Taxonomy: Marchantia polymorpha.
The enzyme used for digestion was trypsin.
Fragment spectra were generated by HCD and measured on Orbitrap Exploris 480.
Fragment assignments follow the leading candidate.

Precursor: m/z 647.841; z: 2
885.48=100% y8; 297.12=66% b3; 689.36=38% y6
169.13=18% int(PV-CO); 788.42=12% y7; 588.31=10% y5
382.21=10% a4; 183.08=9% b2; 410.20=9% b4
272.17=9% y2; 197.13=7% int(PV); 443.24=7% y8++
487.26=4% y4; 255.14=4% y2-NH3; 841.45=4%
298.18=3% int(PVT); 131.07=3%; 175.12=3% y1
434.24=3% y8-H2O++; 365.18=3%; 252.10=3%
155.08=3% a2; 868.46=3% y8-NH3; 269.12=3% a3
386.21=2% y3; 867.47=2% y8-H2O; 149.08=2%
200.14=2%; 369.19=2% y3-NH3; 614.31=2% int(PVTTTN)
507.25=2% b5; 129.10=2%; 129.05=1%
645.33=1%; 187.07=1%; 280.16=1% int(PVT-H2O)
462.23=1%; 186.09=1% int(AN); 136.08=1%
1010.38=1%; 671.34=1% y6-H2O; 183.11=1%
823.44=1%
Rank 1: (-17.03)-QANLPVTTTNPR
Probability correct: 0.99
Elemental formula: C55H91N17O19; Matched intensity: 92%; Backbone bonds with an ion: 10 of 11; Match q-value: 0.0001; Measured neutral mass: 1293.667 Da